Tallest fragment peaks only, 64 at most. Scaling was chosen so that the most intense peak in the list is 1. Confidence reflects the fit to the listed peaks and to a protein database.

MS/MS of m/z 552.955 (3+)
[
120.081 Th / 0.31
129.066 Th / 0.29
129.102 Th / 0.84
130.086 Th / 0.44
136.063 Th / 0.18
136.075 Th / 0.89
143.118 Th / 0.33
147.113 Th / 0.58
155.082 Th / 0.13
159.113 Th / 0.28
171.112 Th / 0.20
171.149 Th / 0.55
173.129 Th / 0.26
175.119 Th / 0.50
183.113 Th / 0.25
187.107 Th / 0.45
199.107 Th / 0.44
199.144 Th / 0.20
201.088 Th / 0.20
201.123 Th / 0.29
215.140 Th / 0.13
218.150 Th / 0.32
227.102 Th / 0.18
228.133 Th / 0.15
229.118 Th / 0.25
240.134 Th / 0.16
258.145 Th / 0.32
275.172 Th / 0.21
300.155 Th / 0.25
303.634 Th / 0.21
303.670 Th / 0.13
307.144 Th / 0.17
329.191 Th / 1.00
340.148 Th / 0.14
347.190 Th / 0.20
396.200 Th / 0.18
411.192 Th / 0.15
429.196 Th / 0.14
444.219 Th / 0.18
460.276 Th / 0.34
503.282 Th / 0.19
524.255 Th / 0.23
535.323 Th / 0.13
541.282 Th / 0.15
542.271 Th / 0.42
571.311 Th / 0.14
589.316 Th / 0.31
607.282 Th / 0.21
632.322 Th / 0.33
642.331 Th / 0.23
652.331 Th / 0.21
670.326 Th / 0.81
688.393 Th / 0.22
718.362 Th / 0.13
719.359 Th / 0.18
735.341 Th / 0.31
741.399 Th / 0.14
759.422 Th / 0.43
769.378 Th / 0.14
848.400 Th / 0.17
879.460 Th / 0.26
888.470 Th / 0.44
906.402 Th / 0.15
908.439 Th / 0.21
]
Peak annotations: y1-18 = 129.102 | y1-17 = 130.086 | y1 = 147.113 | y2-17 = 201.123 | y2 = 218.150 | VEA internal = 300.155 | y3 = 347.190 | b3-18 = 396.200 | EAVE internal = 429.196 | y4 = 460.276 | b4-18 = 524.255 | RQQQ internal = 541.282 | b4 = 542.271 | y5-18 = 571.311 | y5 = 589.316 | a5 = 642.331 | b5 = 670.326 | y6 = 688.393 | y7 = 759.422 | y8 = 888.470
Leading candidate: ERQQQVEAVELEAK
Confidence in the match: firm, 99%
PTMs: none
Elemental formula: C69H117N21O26
Monoisotopic mass: 1655.8479 Da
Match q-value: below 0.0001
Protein: Kinectin (KTN1, Q86UP2)
Protein positions: 1060-1073
Organism: Homo sapiens

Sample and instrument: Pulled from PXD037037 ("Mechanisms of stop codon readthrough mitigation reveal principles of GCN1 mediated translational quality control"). Species listed for the study: Caenorhabditis elegans and Homo sapiens. Digestion was done with trypsin. Mass spectrometer: Q Exactive HF. Fragmentation method: HCD.